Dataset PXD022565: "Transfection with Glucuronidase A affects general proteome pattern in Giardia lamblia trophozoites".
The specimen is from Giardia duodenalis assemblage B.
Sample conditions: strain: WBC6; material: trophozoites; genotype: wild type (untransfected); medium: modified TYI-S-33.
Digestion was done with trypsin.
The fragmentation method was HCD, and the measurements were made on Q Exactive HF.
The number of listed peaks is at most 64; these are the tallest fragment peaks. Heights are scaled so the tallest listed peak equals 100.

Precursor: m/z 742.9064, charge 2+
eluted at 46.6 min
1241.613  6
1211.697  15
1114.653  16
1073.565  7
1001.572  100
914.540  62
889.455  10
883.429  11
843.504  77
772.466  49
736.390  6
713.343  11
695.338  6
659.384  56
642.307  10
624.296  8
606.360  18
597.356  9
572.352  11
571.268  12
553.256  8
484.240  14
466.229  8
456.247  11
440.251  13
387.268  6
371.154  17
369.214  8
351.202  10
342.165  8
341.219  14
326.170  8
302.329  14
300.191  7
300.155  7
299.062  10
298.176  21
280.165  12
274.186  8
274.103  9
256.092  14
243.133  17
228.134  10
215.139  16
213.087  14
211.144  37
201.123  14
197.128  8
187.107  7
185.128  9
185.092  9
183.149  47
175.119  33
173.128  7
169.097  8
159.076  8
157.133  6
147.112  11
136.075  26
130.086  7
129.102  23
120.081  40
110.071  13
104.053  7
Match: ASDPLSAAISNAIVR
Probability correct: 99%
Other contenders: none found
Mods: none | Precursor mass error: -0.8 ppm | Share of listed intensity explained: 73% | Cleavages seen: 12 of 14 | Neutral mass: 1483.798 Da
Fragment matches:
m/z 157.13: internal AI-CO
m/z 159.08: b2
m/z 173.13: internal LS-CO
m/z 175.12: y1
m/z 183.15: internal PL-CO
m/z 185.09: internal DP-CO
m/z 185.13: internal AI
m/z 201.12: internal LS
m/z 211.14: internal PL
m/z 213.09: internal DP
m/z 256.09: b3-H2O
m/z 274.10: b3
m/z 274.19: y2
m/z 280.17: internal PLS-H2O
m/z 298.18: internal PLS
m/z 326.17: internal DPL
m/z 369.21: internal PLSA
m/z 371.15: b4
m/z 387.27: y3
m/z 440.25: internal PLSAA
m/z 456.25: a5
m/z 466.23: b5-H2O
m/z 484.24: b5
m/z 553.26: b6-H2O
m/z 571.27: b6
m/z 572.35: y5
m/z 597.36: y12-H2O²⁺
m/z 606.36: y12²⁺
m/z 624.30: b7-H2O
m/z 642.31: b7
m/z 659.38: y6
m/z 695.34: b8-H2O
m/z 713.34: b8
m/z 772.47: y7
m/z 843.50: y8
m/z 914.54: y9
m/z 1001.57: y10
m/z 1114.65: y11
m/z 1211.70: y12